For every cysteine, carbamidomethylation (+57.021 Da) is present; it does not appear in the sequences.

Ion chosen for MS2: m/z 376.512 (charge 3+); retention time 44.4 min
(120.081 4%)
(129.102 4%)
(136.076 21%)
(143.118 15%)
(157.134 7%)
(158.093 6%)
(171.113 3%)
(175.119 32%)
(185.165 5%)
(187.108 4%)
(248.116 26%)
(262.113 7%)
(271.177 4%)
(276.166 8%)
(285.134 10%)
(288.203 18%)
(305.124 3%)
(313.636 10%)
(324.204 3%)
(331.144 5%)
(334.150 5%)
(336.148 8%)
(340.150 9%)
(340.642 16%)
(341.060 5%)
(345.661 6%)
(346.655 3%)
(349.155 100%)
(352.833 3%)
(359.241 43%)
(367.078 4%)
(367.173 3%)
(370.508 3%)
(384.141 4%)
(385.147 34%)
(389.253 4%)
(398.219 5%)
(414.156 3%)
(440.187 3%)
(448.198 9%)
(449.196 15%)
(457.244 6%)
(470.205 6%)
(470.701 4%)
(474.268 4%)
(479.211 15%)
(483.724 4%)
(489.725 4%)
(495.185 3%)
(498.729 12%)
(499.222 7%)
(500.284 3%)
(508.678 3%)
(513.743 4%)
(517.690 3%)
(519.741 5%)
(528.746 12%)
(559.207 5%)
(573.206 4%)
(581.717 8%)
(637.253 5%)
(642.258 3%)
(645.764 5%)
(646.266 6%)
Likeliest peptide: AVINSMDAIR and a calcium ion in place of two protons (+37.947 Da), position not fixed by the fragments
Estimated probability: 90%
Species: Moorella thermoacetica
Marked peaks: a2 (143.118), y1-NH3 (158.093), b2 (171.113), y1 (175.119), y2-NH3 (271.177), y2 (288.203), y9 3+ (352.833), y3 (359.241), parent-H2O 3+ (370.508), y7-NH3 2+ (414.156), y8-H2O 2+ (470.205), y8-NH3 2+ (470.701), y8 2+ (479.211), y4-NH3 (495.185), y9-H2O 2+ (519.741), y9 2+ (528.746)

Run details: Species sampled: Moorella thermoacetica ATCC 39073. Sample conditions: strain: ATCC 39073. The protein sample was treated with trypsin for digestion. Mass spectrometer: Orbitrap Fusion Lumos. Fragmentation method: HCD.